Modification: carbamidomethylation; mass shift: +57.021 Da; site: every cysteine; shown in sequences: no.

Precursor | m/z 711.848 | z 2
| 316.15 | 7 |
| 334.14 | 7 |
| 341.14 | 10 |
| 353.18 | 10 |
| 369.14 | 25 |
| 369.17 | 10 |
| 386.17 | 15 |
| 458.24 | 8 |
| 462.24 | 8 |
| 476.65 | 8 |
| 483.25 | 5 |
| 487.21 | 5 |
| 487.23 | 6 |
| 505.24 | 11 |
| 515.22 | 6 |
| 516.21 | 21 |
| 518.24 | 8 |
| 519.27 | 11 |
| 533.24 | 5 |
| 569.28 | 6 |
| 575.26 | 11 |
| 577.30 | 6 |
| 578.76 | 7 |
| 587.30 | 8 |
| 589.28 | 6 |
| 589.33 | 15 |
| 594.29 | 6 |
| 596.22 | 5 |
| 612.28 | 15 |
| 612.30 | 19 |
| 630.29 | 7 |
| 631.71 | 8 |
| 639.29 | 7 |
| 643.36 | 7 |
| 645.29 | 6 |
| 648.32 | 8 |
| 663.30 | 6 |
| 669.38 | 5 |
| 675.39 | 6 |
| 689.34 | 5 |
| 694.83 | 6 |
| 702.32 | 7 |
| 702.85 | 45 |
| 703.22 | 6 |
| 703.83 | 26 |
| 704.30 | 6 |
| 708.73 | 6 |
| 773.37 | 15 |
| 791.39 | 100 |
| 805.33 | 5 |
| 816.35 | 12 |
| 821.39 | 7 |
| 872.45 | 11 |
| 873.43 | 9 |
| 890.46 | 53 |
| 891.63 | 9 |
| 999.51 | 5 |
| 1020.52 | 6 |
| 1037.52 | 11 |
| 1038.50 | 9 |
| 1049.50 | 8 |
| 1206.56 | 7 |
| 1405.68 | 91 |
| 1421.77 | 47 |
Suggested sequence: QAGEFVSDKAGDAK
Confidence: 0.90
Formula: C60H95N17O23; Protein match: Stress response protein ish1 (ish1, Q9Y7X6); Protein positions: 248-261; Protein's organism: Schizosaccharomyces pombe; Neutral mass: 1421.681 Da
Identified fragments:
- y3-17, 316.15
- int GEF, 334.14
- b4-17, 369.14
- b4, 386.17
- a5, 505.24
- b5-18, 515.22
- b5-17, 516.21
- y10^2+, 519.27
- b5, 533.24
- y6, 589.33
- y12^2+, 612.30
- b13-17^2+, 630.29
- b7-17, 702.32
- prec-18^2+, 702.85
- y8-18, 773.37
- y8, 791.39
- b8-18, 816.35
- y9-18, 872.45
- y9-17, 873.43
- y9, 890.46
- y10-17, 1020.52
- y10, 1037.52
- y12-17, 1206.56

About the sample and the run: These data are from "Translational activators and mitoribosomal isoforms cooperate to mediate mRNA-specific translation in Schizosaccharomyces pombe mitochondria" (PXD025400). In terms of species, the sample is from Schizosaccharomyces pombe 927. Recorded for this sample: material: mitochondria; extract: anti-cMyc immunoprecipitate. The digestion used trypsin. Acquisition was done on timsTOF Pro.